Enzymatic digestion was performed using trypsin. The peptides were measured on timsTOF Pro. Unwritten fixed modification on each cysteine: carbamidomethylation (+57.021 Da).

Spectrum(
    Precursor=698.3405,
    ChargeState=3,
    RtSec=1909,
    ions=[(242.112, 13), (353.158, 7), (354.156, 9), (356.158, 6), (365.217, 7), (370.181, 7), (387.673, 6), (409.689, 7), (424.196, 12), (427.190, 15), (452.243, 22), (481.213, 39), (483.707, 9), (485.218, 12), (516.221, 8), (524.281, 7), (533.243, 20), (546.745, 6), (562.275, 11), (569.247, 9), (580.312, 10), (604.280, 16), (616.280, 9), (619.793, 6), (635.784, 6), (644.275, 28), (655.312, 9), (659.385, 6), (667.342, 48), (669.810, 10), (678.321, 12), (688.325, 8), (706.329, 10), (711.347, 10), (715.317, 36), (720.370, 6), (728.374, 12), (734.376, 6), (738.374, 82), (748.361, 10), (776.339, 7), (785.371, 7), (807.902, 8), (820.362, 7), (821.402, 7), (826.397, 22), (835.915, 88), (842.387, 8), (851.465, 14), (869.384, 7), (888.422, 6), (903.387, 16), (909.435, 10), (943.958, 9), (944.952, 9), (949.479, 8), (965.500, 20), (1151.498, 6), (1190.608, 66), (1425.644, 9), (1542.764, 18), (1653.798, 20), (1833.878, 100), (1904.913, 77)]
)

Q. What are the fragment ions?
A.
365.217  y3 +AFK
452.243  y4 +S
580.312  y5 +Q
667.342  y6 +S
738.374  y7 +A
851.465  y8 +I
965.500  y9 +N
1190.608  y11 +PQ
728.374  y13^2+ +HQ
1542.764  y14 +S
835.915  y16^2+ +GA
1833.878  y17 +Y
1904.913  y18 +A
903.387  b9
678.321  b13^2+
720.370  y7-18
1653.798  y16-17
943.958  y18-18^2+
242.112  b3-18
533.243  b6-18
669.810  b13-17^2+
748.361  b15-18^2+
353.158  SHQ internal
424.196  ASHQ internal
524.281  PQNIA internal

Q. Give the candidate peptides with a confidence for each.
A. {"STAYGASHQPQNIASQSAFK": 0.99}

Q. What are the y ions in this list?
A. y3, y4, y5, y6, y7, y8, y9, y11, y13, y14, y16, y17 and y18.

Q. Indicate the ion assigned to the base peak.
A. The ion y17 gives the peak at m/z 1833.878; it corresponds to the last 17 residues (YGASHQPQNIASQSAFK), charge 1+.

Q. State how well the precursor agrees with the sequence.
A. The m/z should be 698.3397 in theory, so the error is +1.1 ppm.

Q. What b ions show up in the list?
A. b9 and b13.